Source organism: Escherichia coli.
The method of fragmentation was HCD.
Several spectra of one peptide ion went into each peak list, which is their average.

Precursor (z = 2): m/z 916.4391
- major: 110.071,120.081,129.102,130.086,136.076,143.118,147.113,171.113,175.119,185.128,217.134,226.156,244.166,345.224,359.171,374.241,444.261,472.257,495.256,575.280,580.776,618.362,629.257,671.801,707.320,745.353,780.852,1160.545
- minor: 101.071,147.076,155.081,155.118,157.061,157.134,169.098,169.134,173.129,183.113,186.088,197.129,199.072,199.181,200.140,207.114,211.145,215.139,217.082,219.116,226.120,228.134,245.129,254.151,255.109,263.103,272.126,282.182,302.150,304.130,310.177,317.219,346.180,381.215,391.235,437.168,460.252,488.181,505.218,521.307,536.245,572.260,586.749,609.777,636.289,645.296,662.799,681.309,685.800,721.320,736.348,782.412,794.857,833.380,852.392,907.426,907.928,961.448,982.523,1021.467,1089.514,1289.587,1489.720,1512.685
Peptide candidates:
* SSFN(deam)N(deam)INASISSINAYK (weak, 45%)
* SSFN(deam)NIN(deam)ASISSINAYK (weak, 40%)
* SSFNN(deam)IN(deam)ASISSINAYK (very weak, 5%)
Species: Escherichia coli
Peak identities, taking the likeliest candidate: 120.081: Imm-F | 129.102: y1-H2O | 130.086: y1-NH3 | 136.076: Imm-Y | 147.076: a2 | 147.113: y1 | 157.061: b2-H2O | 304.130: b3-H2O | 310.177: y2 | 381.215: y3 | 437.168: b4 | 495.256: y4 | 782.412: y7 | 907.928: p-NH3^2 | 982.523: y9